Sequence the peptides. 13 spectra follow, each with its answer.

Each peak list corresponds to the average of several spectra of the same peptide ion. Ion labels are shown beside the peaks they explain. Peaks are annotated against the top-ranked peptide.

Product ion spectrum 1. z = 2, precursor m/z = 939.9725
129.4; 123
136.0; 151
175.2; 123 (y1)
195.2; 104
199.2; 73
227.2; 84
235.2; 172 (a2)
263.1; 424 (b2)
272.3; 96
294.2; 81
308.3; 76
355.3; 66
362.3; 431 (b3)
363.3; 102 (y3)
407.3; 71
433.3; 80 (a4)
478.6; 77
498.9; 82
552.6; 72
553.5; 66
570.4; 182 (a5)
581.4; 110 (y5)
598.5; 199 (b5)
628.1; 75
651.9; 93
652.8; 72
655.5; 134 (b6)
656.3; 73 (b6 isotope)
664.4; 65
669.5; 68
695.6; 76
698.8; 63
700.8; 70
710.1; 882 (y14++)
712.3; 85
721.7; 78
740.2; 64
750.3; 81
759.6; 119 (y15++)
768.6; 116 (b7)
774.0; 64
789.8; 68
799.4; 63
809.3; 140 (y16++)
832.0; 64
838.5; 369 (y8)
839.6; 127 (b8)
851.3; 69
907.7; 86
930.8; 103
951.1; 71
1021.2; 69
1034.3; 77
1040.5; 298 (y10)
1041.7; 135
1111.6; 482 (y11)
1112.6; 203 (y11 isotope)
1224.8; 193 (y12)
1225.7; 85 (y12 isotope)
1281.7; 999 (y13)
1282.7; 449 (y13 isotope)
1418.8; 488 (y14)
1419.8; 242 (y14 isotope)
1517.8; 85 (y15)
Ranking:
  YVVVHGIASDSVASMTSR, 0.99
Mods: none
Calculated mass: 1877.9305 Da
Stretches of unproven order: Y1-V2, S9-D10, S11-A13, S14-M15, T16-S17

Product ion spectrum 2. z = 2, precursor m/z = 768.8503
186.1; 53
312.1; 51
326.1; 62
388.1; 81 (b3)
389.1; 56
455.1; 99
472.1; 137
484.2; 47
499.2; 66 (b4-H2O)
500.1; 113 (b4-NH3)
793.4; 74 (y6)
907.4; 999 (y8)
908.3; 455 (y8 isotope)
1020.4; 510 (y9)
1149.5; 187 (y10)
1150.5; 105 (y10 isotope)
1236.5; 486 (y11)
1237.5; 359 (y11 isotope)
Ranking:
  WNSELGGVQMEMR, 0.90
Mods: none
Calculated mass: 1535.6861 Da
Stretches of unproven order: W1-N2, V8-R13

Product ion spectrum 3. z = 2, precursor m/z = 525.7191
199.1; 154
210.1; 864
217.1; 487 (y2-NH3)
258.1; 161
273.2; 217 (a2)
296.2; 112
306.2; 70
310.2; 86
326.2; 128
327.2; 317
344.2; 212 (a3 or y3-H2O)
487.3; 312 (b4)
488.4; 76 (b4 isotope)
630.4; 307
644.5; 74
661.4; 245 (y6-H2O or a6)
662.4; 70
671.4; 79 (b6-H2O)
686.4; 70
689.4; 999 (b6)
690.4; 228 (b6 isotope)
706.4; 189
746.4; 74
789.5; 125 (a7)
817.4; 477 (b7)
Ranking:
  YHADAMQTN, 0.90
Mods: none
Calculated mass: 1049.4236 Da
Stretches of unproven order: Y1-D4, A5-M6, T8-N9

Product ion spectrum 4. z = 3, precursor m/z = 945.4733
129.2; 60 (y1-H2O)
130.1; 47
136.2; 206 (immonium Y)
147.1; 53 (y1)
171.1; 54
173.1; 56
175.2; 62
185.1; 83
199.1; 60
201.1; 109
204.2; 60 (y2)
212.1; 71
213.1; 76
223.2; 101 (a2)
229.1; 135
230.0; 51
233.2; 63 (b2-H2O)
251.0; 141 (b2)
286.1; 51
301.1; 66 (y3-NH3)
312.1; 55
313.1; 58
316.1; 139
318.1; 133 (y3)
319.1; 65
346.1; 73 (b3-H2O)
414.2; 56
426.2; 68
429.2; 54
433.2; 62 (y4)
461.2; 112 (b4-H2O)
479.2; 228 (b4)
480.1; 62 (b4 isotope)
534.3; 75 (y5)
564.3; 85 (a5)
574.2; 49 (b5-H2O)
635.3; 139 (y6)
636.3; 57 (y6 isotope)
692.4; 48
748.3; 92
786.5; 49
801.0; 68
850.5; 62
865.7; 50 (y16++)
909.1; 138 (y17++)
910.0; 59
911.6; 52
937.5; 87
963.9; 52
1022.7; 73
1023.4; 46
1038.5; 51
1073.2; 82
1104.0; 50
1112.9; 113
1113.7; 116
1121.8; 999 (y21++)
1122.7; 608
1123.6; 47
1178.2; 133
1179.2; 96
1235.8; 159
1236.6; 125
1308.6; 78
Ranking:
  YSIDLPTN[Deamidated]LSEIRPGQDVTVTTDNGK, 0.90
  YSIDLPTNLSEIRPGQ[Deamidated]DVTVTTDNGK, 0.05
The fragments leave the site open.
Mods: deamidation on N8
Calculated mass: 2833.3981 Da
Stretches of unproven order: Y1-S2, I3-D4, P6-L9, E11-V20

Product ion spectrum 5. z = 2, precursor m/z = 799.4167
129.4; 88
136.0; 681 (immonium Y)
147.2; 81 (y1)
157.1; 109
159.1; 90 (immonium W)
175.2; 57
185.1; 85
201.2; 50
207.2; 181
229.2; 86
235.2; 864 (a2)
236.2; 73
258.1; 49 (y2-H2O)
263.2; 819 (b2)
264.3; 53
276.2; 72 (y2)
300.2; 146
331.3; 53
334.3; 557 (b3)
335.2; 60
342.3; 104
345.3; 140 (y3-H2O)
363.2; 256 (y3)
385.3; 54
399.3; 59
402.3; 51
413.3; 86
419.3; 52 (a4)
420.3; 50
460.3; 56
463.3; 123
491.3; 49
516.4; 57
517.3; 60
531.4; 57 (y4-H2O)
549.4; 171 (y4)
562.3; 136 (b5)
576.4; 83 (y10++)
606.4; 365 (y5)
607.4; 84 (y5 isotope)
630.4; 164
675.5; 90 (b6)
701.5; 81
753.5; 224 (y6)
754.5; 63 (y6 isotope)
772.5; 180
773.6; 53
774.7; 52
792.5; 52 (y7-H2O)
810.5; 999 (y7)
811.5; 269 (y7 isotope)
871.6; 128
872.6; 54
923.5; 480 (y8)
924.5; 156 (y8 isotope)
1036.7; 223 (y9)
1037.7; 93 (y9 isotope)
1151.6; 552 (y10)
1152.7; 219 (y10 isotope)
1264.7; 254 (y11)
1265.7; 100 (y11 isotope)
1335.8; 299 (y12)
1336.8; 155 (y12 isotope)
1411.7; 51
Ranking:
  VYAIDLLGFGWSEK, 0.99
Mods: none
Calculated mass: 1596.8188 Da
Stretches of unproven order: V1-Y2

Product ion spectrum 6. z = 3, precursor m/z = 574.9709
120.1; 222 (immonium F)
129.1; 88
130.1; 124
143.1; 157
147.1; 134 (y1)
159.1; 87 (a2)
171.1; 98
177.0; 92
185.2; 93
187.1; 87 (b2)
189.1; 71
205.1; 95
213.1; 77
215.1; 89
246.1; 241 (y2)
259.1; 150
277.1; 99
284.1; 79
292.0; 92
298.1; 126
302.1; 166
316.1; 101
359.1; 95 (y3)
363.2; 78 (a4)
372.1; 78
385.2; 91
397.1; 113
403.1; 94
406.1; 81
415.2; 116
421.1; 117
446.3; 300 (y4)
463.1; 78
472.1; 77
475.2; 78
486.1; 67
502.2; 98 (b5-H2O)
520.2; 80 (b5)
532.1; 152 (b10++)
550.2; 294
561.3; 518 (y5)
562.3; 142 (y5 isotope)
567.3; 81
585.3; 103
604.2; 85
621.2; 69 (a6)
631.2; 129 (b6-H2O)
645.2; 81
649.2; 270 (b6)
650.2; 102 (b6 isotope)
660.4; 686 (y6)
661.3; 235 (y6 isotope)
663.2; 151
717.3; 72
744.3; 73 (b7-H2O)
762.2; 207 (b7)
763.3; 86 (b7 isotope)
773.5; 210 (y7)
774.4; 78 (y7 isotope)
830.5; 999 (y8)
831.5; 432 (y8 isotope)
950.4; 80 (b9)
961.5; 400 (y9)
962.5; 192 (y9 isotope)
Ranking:
  VSGFEEIMGLVDSIVK, 0.99
Mods: none
Calculated mass: 1721.8910 Da
Stretches of unproven order: V1-S2, G3-E5

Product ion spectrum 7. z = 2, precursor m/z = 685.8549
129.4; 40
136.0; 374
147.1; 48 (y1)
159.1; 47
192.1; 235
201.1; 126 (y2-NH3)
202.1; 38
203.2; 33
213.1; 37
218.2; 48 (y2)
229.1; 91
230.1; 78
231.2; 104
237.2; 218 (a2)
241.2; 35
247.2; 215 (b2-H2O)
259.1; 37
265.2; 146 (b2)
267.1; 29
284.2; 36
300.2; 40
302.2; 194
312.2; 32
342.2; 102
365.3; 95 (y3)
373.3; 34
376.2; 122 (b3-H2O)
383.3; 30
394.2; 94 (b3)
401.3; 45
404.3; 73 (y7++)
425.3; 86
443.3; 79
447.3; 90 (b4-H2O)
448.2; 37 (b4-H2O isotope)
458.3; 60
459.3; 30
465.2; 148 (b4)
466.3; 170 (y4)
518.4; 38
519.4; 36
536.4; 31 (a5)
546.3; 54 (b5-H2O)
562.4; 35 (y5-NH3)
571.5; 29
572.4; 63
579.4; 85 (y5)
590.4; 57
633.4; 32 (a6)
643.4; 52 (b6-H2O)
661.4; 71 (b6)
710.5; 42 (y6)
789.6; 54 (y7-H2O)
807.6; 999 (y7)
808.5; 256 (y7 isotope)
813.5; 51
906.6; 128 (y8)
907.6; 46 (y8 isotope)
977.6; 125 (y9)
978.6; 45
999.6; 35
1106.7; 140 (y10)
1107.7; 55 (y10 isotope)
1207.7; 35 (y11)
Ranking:
  YTEAVPMLTFAK, 0.99
Mods: none
Calculated mass: 1369.6952 Da
Stretches of unproven order: none

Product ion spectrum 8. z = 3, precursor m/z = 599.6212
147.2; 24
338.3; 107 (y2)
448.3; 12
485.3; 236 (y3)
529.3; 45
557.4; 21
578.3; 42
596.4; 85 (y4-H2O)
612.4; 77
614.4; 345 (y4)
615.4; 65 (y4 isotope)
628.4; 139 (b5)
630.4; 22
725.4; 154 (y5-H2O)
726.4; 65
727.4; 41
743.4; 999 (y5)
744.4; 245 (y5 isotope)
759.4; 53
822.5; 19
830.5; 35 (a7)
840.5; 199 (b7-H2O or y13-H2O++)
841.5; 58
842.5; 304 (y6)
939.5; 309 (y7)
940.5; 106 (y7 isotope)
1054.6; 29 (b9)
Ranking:
  VYHDLTEPVEEFYR, 0.99
Mods: none
Calculated mass: 1795.8417 Da
Stretches of unproven order: V1-L5, T6-E7, Y13-R14

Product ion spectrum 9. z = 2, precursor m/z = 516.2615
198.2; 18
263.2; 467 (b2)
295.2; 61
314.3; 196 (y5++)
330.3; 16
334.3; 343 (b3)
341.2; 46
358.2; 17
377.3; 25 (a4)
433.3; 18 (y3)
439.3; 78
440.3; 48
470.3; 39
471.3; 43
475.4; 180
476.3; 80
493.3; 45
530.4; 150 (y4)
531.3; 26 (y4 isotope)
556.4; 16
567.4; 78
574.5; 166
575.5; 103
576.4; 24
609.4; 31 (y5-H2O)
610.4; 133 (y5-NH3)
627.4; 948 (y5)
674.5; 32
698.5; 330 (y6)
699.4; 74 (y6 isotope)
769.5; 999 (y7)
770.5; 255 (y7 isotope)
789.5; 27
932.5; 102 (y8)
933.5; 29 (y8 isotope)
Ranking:
  VYAAPPEER, 0.99
Mods: none
Calculated mass: 1030.5084 Da
Stretches of unproven order: E7-R9

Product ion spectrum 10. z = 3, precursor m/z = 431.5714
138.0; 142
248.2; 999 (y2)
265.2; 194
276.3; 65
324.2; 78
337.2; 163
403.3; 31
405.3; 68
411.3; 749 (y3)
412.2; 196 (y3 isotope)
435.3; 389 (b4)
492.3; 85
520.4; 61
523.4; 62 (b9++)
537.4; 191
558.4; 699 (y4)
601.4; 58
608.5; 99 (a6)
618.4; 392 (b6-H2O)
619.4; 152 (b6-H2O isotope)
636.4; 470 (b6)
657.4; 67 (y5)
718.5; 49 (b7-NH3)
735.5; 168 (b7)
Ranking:
  VVHVSNVFYTK, 0.99
Mods: none
Calculated mass: 1291.6925 Da
Stretches of unproven order: V1-V4, S5-N6, T10-K11

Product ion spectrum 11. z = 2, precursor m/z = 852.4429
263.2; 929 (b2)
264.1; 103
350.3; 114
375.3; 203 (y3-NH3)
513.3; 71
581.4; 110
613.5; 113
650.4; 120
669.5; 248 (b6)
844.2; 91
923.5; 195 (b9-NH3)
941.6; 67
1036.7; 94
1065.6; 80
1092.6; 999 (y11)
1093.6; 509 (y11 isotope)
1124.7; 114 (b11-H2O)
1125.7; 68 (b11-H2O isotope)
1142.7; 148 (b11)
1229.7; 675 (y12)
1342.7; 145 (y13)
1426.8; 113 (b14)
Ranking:
  YVVIHGIASDSVANMK, 0.90
Mods: none
Calculated mass: 1702.8712 Da
Stretches of unproven order: Y1-V2, I7-S11, V12-N14, M15-K16

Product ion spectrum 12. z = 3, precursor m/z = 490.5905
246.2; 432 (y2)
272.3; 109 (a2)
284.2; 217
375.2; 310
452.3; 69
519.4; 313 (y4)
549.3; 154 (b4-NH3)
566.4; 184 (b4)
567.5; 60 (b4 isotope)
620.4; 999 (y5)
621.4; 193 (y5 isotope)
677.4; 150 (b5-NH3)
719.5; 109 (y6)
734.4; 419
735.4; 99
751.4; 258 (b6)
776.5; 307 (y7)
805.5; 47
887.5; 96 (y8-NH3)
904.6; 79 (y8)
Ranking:
  WIHEQGVTC[Carbamidomethyl]IVK, 0.99
Mods: carbamidomethylation on C9
Calculated mass: 1468.7497 Da
Stretches of unproven order: W1-E4, C9-I10, V11-K12

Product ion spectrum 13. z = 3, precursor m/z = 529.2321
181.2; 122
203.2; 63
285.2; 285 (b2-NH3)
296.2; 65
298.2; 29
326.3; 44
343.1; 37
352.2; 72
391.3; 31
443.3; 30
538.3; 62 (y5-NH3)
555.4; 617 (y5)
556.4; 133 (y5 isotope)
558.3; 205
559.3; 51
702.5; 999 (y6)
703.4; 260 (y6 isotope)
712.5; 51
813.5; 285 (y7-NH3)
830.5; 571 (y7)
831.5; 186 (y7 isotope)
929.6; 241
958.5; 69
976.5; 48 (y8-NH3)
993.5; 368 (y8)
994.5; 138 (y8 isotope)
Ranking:
  WDGSFYQFDAHGR, 0.90
Mods: none
Calculated mass: 1584.6746 Da
Stretches of unproven order: W1-F5, D9-R13

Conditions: This one is from Zea mays. For these spectra the fragmentation method was HCD. MS2 resolution: low (0.5 m/z tolerance).